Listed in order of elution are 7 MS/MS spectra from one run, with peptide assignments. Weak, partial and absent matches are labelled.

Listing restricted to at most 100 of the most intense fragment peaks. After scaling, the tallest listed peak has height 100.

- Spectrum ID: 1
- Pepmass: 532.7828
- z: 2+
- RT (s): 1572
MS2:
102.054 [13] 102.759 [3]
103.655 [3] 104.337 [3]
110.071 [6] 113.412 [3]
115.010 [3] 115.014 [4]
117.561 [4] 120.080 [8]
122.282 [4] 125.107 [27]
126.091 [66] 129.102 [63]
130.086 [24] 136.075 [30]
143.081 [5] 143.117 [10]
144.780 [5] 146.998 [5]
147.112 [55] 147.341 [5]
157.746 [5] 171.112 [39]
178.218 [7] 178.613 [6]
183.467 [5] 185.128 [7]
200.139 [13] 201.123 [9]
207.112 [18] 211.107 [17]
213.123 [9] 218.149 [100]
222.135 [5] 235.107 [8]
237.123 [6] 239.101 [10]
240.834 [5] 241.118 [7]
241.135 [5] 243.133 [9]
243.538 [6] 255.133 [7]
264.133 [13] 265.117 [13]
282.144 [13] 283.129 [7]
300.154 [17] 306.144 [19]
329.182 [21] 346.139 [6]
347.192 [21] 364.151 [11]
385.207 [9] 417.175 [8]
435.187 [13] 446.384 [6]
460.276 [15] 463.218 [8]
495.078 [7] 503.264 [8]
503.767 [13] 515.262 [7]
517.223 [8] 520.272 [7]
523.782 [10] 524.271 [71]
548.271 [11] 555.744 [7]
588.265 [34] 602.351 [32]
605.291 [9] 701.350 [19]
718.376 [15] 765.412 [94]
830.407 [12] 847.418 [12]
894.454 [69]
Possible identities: {"(+42.01)-KEYAALEAK": "90%"}
Calculated mass: 1063.5550 Da; Share of listed intensity explained: 72%; Cleavages seen: 7 of 8; Species: Flavobacterium johnsoniae; Residues whose order the peaks leave open: none
Fragment annotation: 102.054 (immonium E), 129.102 (y1-H2O), 130.086 (y1-NH3), 136.075 (immonium Y), 143.081 (internal-AA), 143.117 (a1), 147.112 (y1), 171.112 (b1), 185.128 (internal-AL), 200.139 (y2-H2O), 201.123 (y2-NH3), 207.112 (internal-YA-CO), 218.149 (y2), 235.107 (internal-YA), 243.133 (internal-LE), 282.144 (b2-H2O), 283.129 (b2-NH3), 300.154 (b2), 306.144 (internal-YAA), 329.182 (y3-H2O), 346.139 (internal-EYA-H2O), 347.192 (y3), 364.151 (internal-EYA), 385.207 (internal-AALE), 435.187 (internal-EYAA), 460.276 (y4), 463.218 (b3), 517.223 (b4-NH3), 523.782 (prec-H2O²⁺), 524.271 (prec-NH3²⁺), 588.265 (b5-NH3), 602.351 (y6), 605.291 (b5), 701.350 (b6-NH3), 718.376 (b6), 765.412 (y7), 847.418 (b7), 894.454 (y8)

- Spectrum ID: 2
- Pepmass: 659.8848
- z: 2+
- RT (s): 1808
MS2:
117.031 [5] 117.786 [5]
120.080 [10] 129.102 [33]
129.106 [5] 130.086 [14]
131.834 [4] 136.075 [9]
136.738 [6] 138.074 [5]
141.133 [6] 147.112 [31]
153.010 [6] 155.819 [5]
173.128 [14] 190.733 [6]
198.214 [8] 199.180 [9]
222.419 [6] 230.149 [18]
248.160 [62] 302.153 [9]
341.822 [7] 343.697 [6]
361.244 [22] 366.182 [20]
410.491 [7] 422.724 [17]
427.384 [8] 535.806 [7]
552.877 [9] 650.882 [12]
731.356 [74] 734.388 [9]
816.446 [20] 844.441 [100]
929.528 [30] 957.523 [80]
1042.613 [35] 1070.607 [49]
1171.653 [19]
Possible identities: {"NRFNAQIIITK as its M+1 isotope": "99%"}
Calculated mass: 1316.7565 Da; Share of listed intensity explained: 81%; Cleavages seen: 6 of 10; Species: Flavobacterium johnsoniae; Residues whose order the peaks leave open: N1-A5
Fragment annotation: 120.080 (immonium F), 129.102 (y1-H2O), 130.086 (y1-NH3), 147.112 (y1), 230.149 (y2-H2O), 248.160 (y2), 302.153 (b5²⁺), 361.244 (y3), 366.182 (b6²⁺), 422.724 (b7²⁺), 535.806 (b9²⁺), 731.356 (b6), 816.446 (a7), 844.441 (b7), 929.528 (a8), 957.523 (b8), 1042.613 (a9), 1070.607 (b9), 1171.653 (b10)

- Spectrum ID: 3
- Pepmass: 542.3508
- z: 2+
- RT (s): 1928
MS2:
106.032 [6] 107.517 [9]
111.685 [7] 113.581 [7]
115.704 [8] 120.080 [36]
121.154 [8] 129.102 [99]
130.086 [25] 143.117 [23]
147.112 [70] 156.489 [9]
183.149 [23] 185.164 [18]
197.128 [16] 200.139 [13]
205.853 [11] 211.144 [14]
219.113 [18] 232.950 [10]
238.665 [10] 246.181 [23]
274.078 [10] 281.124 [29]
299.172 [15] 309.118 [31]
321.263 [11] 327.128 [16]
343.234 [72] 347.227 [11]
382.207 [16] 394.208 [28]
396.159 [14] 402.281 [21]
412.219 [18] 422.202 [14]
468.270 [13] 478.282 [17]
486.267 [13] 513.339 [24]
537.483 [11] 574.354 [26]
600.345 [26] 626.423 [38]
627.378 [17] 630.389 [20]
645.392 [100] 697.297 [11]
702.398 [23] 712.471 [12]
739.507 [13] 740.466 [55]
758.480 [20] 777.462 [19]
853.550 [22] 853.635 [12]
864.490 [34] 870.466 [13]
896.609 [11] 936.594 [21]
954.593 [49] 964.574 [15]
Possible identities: {"KTNILGLPVK as its M+1 isotope": "99%"}
Calculated mass: 1081.6859 Da; Share of listed intensity explained: 38%; Cleavages seen: 9 of 9; Species: Flavobacterium johnsoniae; Residues whose order the peaks leave open: none
Fragment annotation: 129.102 (y1-H2O), 130.086 (y1-NH3), 147.112 (y1), 246.181 (y2), 343.234 (y3), 513.339 (y5), 626.423 (y6), 627.378 (b6), 712.471 (a7), 739.507 (y7), 740.466 (b7), 853.550 (y8), 936.594 (b9), 954.593 (y9)

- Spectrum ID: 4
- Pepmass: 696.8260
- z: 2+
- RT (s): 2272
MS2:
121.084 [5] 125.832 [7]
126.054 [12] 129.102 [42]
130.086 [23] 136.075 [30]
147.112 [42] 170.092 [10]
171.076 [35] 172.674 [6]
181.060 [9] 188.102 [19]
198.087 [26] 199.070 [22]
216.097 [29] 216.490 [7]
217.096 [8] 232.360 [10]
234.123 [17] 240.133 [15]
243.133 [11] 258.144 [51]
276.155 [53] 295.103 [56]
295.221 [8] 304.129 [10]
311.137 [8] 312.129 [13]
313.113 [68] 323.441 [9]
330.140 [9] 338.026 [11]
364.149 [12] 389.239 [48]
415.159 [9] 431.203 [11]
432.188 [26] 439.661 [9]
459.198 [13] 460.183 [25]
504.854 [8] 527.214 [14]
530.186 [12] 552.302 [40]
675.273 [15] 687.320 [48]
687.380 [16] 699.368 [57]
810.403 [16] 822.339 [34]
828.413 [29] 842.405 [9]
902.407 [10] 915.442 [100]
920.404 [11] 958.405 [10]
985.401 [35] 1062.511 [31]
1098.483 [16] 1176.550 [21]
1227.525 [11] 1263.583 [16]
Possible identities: {"QSNFSEFYLEK as its M+1 isotope": "99%"}
Calculated mass: 1390.6405 Da; Share of listed intensity explained: 74%; Cleavages seen: 10 of 10; Species: Flavobacterium johnsoniae; Residues whose order the peaks leave open: none
Fragment annotation: 129.102 (y1-H2O), 130.086 (y1-NH3), 136.075 (immonium Y), 147.112 (y1), 188.102 (a2), 198.087 (b2-H2O), 199.070 (b2-NH3), 216.097 (b2), 243.133 (internal-LE), 258.144 (y2-H2O), 276.155 (y2), 311.137 (internal-FY), 312.129 (b3-H2O), 313.113 (b3-NH3), 330.140 (b3), 364.149 (internal-FSE), 389.239 (y3), 459.198 (b4-H2O), 460.183 (b4-NH3), 527.214 (internal-SEFY), 552.302 (y4), 675.273 (b6-H2O), 687.320 (prec-H2O²⁺), 699.368 (y5), 810.403 (y6-H2O), 822.339 (b7-H2O), 828.413 (y6), 915.442 (y7), 985.401 (b8-H2O), 1062.511 (y8), 1098.483 (b9-H2O), 1176.550 (y9), 1227.525 (b10-H2O), 1263.583 (y10)

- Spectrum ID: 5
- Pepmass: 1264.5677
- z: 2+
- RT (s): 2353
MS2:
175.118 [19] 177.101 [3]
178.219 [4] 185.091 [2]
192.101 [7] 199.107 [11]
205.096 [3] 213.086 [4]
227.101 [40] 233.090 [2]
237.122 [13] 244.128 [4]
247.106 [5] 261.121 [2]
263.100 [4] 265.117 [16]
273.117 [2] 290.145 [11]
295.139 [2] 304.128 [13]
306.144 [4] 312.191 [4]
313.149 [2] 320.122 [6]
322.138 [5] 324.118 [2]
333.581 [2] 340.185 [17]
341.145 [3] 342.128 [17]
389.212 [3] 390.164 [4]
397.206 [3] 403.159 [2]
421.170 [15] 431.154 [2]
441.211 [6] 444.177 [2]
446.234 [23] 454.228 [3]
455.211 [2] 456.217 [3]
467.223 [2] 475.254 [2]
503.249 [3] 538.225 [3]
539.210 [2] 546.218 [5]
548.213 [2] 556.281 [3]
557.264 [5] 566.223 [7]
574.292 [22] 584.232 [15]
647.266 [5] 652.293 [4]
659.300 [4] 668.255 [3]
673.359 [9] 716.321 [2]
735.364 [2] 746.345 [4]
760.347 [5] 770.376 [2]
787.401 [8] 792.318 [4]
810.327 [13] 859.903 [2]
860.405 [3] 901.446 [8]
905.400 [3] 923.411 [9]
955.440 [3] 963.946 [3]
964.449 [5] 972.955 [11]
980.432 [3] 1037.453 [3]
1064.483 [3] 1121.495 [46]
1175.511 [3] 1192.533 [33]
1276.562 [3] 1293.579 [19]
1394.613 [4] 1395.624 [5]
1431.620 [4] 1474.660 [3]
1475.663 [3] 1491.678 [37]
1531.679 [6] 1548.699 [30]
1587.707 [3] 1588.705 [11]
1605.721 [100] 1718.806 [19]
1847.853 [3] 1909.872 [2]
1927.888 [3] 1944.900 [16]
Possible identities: {"YTGFDPEIGGPTTAGM(+31.99)NNVQGVDR": "90%"}
Calculated mass: 2527.1285 Da; Share of listed intensity explained: 87%; Cleavages seen: 20 of 23; Species: Flavobacterium johnsoniae; Residues whose order the peaks leave open: Y1-T2, F4-D5, P11-T12
Fragment annotation: 175.118 (y1), 177.101 (internal-GF-CO), 185.091 (internal-DP-CO), 199.107 (internal-PT), 205.096 (internal-GF), 213.086 (internal-DP), 227.101 (internal-PE), 237.122 (a2), 247.106 (b2-H2O), 263.100 (internal-FD), 265.117 (b2), 273.117 (y2-NH3), 290.145 (y2), 304.128 (b3-H2O), 306.144 (internal-TGF), 313.149 (internal-GGPT), 320.122 (internal-GFD), 322.138 (b3), 324.118 (internal-DPE-H2O), 340.185 (internal-PEI), 342.128 (internal-DPE), 389.212 (y3), 397.206 (internal-PEIG), 421.170 (internal-TGFD), 446.234 (y4), 454.228 (internal-PEIGG), 455.211 (internal-DPEI), 456.217 (internal-NNVQ), 556.281 (y5-H2O), 557.264 (y5-NH3), 566.223 (b5-H2O), 574.292 (y5), 584.232 (b5), 673.359 (y6), 746.345 (y14²⁺), 770.376 (y7-NH3), 787.401 (y7), 792.318 (b7-H2O), 810.327 (b7), 859.903 (y17²⁺), 860.405 (y17²⁺ iso1), 901.446 (y8), 905.400 (b8-H2O), 923.411 (b8), 963.946 (y19-H2O²⁺), 964.449 (y19-NH3²⁺), 972.955 (y19²⁺), 980.432 (b9), 1037.453 (b10), 1064.483 (y9), 1121.495 (y10), 1175.511 (y11-NH3), 1192.533 (y11), 1276.562 (y12-NH3), 1293.579 (y12), 1474.660 (y14-NH3), 1475.663 (y14-NH3 iso1), 1491.678 (y14), 1531.679 (y15-NH3), 1548.699 (y15), 1587.707 (y16-H2O), 1588.705 (y16-NH3), 1605.721 (y16), 1718.806 (y17), 1847.853 (y18), 1927.888 (y19-NH3), 1944.900 (y19)

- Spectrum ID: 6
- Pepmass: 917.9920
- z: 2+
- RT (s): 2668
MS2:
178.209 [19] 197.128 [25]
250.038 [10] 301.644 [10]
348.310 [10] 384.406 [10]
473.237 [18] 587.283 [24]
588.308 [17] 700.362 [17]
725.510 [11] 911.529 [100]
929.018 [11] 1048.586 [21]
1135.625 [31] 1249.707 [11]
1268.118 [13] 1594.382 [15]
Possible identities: {"(+26.02)-IGFENLSHPLLNPTTR": "40%"}
Fragment annotation: 197.128 (b2), 473.237 (b4), 587.283 (b5), 588.308 (y5), 700.362 (b6), 911.529 (y8), 1048.586 (y9), 1135.625 (y10)

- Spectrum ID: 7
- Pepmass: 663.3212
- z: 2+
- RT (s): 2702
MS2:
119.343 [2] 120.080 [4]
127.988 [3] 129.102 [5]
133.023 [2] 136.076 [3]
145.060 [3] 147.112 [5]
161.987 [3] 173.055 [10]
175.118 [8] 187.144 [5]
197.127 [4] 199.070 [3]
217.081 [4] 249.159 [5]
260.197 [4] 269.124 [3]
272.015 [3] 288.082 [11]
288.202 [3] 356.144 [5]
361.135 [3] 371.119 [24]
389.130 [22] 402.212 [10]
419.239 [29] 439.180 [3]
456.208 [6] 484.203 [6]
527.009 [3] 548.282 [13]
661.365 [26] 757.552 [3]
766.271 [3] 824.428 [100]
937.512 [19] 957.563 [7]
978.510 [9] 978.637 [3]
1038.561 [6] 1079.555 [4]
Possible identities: unassigned

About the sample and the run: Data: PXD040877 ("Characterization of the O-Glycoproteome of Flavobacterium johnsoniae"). The sample was taken from Flavobacterium johnsoniae UW101. Proteolysis: trypsin. For these measurements the instrument was Orbitrap Fusion Lumos.